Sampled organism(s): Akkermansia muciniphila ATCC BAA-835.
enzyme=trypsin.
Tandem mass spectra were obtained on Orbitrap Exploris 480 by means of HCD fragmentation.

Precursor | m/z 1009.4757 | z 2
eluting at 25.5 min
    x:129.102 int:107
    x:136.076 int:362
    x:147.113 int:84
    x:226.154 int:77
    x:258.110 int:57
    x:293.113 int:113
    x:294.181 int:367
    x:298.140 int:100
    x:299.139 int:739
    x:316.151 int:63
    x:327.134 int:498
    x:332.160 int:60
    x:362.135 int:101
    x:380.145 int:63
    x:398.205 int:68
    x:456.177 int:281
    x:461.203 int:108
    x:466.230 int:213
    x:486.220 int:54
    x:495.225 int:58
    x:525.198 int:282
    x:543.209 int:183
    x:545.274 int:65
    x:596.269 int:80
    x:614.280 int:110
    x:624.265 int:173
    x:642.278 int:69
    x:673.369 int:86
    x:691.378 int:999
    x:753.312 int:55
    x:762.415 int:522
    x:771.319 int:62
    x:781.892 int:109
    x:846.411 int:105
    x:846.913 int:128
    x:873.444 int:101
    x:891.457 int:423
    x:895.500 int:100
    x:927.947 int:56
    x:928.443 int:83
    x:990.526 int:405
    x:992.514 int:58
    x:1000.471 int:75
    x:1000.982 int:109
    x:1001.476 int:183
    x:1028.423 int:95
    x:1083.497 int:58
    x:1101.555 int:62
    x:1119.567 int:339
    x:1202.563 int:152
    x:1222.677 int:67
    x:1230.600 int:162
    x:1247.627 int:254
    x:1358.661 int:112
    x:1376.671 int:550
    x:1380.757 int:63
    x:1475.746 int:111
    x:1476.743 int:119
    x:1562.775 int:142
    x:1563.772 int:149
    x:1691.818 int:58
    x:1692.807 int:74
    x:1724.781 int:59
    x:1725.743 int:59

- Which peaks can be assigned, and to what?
  147.113 -> y1, 294.181 -> y2, 466.230 -> y4, 691.378 -> y6, 762.415 -> y7, 891.457 -> y8, 990.526 -> y9, 1119.567 -> y10, 1247.627 -> y11, 1376.671 -> y12, 1475.746 -> y13, 1562.775 -> y14, 781.892 -> y14 2+, 1691.818 -> y15, 846.411 -> y15 2+, 927.947 -> y16 2+, 327.134 -> b2, 456.177 -> b3, 543.209 -> b4, 642.278 -> b5, 771.319 -> b6, 1028.423 -> b8, 1724.781 -> b15, 129.102 -> y1-H2O, 673.369 -> y6-H2O, 873.444 -> y8-H2O, 1101.555 -> y10-H2O, 1230.600 -> y11-NH3, 1358.661 -> y12-H2O, 525.198 -> b4-H2O, 624.265 -> b5-H2O, 753.312 -> b6-H2O, 299.139 -> a2, 614.280 -> a5, 1000.471 -> prec-H2O 2+, 226.154 -> int PK, 258.110 -> int EQ, 293.113 -> int YE, 298.140 -> int EAP, 316.151 -> int ESV, 362.135 -> int YES-H2O, 380.145 -> int YES, 398.205 -> int PKGD, 486.220 -> int VEQE, 545.274 -> int PKGDF, 136.076 -> imm. Y, 846.913 -> y15 2+ 13C, 928.443 -> y16 2+ 13C, 1476.743 -> y13 13C, 1563.772 -> y14 13C

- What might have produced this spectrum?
  YYESVEQEVEAPKGDFK [secure]

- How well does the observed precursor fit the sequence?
  The calculated m/z equals 1009.4731; accordingly, the error equals +2.6 ppm.

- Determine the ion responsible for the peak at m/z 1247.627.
  The peak at m/z 1247.627 is assigned to y11, which represents the last 11 residues (QEVEAPKGDFK), charge 1+.

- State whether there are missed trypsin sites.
  Missed sites: 1, after K13.

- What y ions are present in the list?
  y1, y2, y4, y6, y7, y8, y9, y10, y11, y12, y13, y14, y15 and y16.